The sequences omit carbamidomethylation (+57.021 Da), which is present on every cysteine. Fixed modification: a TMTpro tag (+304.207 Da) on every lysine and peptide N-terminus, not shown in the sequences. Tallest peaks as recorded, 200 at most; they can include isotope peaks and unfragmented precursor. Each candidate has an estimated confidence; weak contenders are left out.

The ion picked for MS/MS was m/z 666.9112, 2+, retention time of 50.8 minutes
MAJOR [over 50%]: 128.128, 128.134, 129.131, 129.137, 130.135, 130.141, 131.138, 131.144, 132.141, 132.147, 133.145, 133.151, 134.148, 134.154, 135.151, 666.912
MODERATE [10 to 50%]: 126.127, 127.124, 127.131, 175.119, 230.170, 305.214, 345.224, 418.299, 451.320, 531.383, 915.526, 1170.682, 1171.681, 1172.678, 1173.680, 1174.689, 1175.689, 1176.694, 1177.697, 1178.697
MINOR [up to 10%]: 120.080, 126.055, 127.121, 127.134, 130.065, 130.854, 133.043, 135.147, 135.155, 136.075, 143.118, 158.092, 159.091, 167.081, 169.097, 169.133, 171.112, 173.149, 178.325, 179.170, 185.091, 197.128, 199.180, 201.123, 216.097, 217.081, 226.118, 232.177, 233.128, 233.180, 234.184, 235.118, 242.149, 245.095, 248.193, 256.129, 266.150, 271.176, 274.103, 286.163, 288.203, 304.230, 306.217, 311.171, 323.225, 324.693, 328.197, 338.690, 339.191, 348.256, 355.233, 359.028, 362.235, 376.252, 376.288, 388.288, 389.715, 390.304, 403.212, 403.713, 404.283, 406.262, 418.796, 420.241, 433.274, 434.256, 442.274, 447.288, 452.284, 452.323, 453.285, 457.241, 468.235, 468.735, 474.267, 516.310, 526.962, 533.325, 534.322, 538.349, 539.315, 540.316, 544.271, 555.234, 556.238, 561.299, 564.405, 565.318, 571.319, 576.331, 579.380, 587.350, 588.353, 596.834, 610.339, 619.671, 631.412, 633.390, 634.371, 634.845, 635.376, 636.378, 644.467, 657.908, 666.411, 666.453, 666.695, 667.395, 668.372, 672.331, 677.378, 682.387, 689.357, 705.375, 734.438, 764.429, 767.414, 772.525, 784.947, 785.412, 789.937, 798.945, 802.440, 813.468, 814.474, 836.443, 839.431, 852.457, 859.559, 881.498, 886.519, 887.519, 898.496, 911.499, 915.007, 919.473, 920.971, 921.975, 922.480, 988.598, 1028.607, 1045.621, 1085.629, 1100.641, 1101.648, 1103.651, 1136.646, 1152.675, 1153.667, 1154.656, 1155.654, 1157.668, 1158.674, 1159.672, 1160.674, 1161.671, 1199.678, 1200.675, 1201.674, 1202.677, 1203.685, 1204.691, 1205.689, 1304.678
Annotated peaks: y1 +R = 175.119; y2 +L = 288.203; y3 +G = 345.224; y4 +E = 474.267; y5 +S = 561.299; y6 +Q = 689.357; y7 +L = 802.440; y8 +I = 915.526; b1 +I = 418.299; b2 +I = 531.383; b3 +L = 644.467; b4 +Q = 772.525; b5 +S = 859.559; b6 +E = 988.598; b7 +G = 1045.621; y1-NH3 = 158.092; y2-NH3 = 271.176; y3-NH3 = 328.197; y4-NH3 = 457.241; y5-NH3 = 544.271; y6-NH3 = 672.331; y7-NH3 = 785.412; y8-NH3 = 898.496; a1 = 390.304; precursor-H2O^2 = 657.908; precursor^2 = 666.912; int(SEG) = 274.103; int(ILQ) = 355.233; cleaved tag = 305.214; reporter ion = 126.127; reporter ion = 127.121; reporter ion = 127.124; reporter ion = 127.131; reporter ion = 127.134; reporter ion = 128.128; reporter ion = 128.134; reporter ion = 129.131; reporter ion = 129.137; reporter ion = 130.135; reporter ion = 130.141; reporter ion = 131.138; reporter ion = 131.144; reporter ion = 132.141; reporter ion = 132.147; reporter ion = 133.145; reporter ion = 133.151; reporter ion = 134.148; reporter ion = 134.154; reporter ion = 135.147; reporter ion = 135.151; reporter ion = 135.155; cleaved tag 13C = 306.217
Top candidate: IILQSEGLR [near certain]
Modified residues: only the fixed ones | Matched intensity: 65% | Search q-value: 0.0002 | From protein: Cell cycle checkpoint protein RAD1 (RAD1, O60671) | Taxon: Homo sapiens | Neutral mass: 1331.808 Da

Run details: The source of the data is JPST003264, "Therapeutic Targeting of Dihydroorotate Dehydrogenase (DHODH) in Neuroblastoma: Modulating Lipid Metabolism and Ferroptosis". The biological source of the sample is Homo sapiens. Enzyme: trypsin. These are HCD spectra acquired on Orbitrap Fusion Lumos.